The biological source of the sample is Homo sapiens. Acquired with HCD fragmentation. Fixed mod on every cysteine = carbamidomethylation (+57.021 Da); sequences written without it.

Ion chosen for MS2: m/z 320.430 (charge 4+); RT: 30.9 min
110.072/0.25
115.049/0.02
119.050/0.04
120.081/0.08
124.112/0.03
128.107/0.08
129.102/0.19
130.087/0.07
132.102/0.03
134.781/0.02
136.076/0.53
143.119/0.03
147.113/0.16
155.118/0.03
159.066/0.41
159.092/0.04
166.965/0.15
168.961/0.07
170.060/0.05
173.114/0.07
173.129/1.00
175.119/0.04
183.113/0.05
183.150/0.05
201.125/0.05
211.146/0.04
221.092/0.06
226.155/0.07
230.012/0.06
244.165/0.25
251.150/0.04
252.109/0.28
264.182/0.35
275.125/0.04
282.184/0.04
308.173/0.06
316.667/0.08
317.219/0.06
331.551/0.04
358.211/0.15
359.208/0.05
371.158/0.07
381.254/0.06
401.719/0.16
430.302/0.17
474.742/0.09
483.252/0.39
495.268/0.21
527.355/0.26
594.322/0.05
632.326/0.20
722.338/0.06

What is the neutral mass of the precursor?
Take the m/z, subtract 1.00728, multiply what remains by 4, and you get 1277.691 Da.

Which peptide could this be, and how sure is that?
LSIYGLHHNPK
Estimated confidence: 99%

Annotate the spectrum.
immonium H	110.07
y1-H2O	129.10
y1-NH3	130.09
immonium Y	136.08
y1	147.11
a2	173.13
b2-H2O	183.11
b2	201.13
internal YG	221.09
y2-H2O	226.16
y2	244.17
internal LH	251.15
internal HN	252.11
internal HH	275.13
internal GLH	308.17
y5^2	316.67
y3	358.21
y7^2	401.72
y8-NH3^2	474.74
y8^2	483.25
y4	495.27
y5	632.33